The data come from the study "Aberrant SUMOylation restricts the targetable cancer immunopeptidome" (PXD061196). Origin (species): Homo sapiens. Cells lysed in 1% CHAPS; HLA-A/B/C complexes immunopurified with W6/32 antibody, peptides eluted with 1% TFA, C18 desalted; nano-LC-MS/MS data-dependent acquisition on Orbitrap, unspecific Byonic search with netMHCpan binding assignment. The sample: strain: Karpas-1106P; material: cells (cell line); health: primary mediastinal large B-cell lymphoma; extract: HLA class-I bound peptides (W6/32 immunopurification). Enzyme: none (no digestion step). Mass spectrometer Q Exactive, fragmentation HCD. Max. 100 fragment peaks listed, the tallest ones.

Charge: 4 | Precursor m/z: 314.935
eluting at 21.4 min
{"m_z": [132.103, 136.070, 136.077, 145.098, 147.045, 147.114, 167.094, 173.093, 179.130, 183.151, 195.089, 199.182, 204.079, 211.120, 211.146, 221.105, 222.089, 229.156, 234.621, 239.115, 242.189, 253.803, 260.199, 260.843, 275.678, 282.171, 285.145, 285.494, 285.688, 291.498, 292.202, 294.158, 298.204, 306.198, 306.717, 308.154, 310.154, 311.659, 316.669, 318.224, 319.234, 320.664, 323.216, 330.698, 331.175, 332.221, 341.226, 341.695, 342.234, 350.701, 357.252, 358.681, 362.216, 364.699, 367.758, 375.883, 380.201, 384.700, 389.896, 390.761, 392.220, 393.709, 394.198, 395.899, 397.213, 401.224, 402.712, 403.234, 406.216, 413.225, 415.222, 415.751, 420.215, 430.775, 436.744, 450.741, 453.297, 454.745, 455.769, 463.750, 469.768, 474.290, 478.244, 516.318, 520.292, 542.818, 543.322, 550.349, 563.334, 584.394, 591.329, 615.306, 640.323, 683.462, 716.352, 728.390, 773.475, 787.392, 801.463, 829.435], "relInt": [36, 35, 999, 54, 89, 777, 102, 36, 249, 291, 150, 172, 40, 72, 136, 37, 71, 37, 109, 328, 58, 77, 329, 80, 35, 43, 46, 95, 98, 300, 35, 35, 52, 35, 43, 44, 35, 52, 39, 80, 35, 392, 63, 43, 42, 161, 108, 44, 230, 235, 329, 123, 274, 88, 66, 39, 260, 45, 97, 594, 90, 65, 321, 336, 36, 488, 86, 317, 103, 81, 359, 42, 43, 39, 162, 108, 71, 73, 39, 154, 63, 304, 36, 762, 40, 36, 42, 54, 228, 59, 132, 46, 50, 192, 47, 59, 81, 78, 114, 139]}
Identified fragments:
147.114 → y1 +K
260.199 → y2 +L
357.252 → y3 +P
179.130 → y3 2+
430.775 → y7 2+
474.290 → y8 2+ +S
542.818 → y9 2+ +H
362.216 → y9 3+
395.899 → y10 3+ +T
173.093 → b2 +AT
310.154 → b3 +H
640.323 → b6 +SSR
320.664 → b6 2+
787.392 → b7 +F
394.198 → b7 2+
450.741 → b8 2+ +I
242.189 → y2-H2O
311.659 → b6-H2O 2+
145.098 → a2
331.175 → SSR internal
478.244 → SSRF internal
543.322 → y9 2+ isotope
Call: ATHSSRFIPLK
Estimated confidence: 99%
PTMs: none
Molecular formula: C57H93N17O15
Bonds covered: 9 of 10
Protein: Small ribosomal subunit protein uS19 (RPS15, P62841)
Location: 135-145
Species: Homo sapiens
Residues whose order the peaks leave open: S5-R6